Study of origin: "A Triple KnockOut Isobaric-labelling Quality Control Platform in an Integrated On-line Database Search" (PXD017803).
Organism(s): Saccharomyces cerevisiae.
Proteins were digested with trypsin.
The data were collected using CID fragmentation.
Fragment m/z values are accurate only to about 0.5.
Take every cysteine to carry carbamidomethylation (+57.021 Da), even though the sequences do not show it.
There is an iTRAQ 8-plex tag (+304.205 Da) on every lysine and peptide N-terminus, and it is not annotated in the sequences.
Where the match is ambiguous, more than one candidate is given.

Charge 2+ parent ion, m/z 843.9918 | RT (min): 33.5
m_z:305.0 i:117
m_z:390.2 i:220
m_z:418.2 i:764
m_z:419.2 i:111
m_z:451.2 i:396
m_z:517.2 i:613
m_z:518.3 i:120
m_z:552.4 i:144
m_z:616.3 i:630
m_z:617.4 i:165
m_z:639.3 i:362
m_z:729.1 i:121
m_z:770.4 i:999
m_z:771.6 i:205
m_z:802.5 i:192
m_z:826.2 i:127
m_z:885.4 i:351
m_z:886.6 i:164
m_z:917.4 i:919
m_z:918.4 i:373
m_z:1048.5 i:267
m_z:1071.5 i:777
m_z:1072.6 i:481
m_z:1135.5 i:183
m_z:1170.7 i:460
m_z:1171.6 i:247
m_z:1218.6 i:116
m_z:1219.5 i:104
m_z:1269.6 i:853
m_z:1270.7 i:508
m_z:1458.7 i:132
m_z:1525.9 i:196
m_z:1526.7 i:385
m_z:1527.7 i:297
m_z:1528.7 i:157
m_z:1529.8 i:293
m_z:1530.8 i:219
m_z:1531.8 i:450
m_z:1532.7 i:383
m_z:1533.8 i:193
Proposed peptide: IVVWDMSTK (99%)
Mods: only the fixed ones
Formula: C63[13C]14H127N17[15N]2O20S
Monoisotopic mass: 1685.9636 Da
Precursor mass error: +3.2 ppm
Matched intensity: 70%
Backbone bonds with an ion: 8 of 8
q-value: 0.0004
Protein's organism: Saccharomyces cerevisiae
Order not shown by the fragments: none
Fragment assignments:
m_z:305.0 i:117 annotation:n/a
m_z:390.2 i:220 annotation:a1
m_z:418.2 i:764 annotation:b1
m_z:419.2 i:111 annotation:b1 isotope
m_z:451.2 i:396 annotation:y1
m_z:517.2 i:613 annotation:b2
m_z:518.3 i:120 annotation:b2 isotope
m_z:552.4 i:144 annotation:y2
m_z:616.3 i:630 annotation:b3
m_z:617.4 i:165 annotation:b3 isotope
m_z:639.3 i:362 annotation:y3
m_z:729.1 i:121 annotation:n/a
m_z:770.4 i:999 annotation:y4
m_z:771.6 i:205 annotation:n/a
m_z:802.5 i:192 annotation:b4
m_z:826.2 i:127 annotation:n/a
m_z:885.4 i:351 annotation:y5
m_z:886.6 i:164 annotation:n/a
m_z:917.4 i:919 annotation:b5
m_z:918.4 i:373 annotation:b5 isotope
m_z:1048.5 i:267 annotation:b6
m_z:1071.5 i:777 annotation:y6
m_z:1072.6 i:481 annotation:y6 isotope
m_z:1135.5 i:183 annotation:b7
m_z:1170.7 i:460 annotation:n/a
m_z:1171.6 i:247 annotation:n/a
m_z:1218.6 i:116 annotation:b8-H2O
m_z:1219.5 i:104 annotation:b8-H2O isotope
m_z:1269.6 i:853 annotation:y8
m_z:1270.7 i:508 annotation:y8 isotope
m_z:1458.7 i:132 annotation:n/a
m_z:1525.9 i:196 annotation:n/a
m_z:1526.7 i:385 annotation:n/a
m_z:1527.7 i:297 annotation:n/a
m_z:1528.7 i:157 annotation:n/a
m_z:1529.8 i:293 annotation:n/a
m_z:1530.8 i:219 annotation:n/a
m_z:1531.8 i:450 annotation:n/a
m_z:1532.7 i:383 annotation:n/a
m_z:1533.8 i:193 annotation:n/a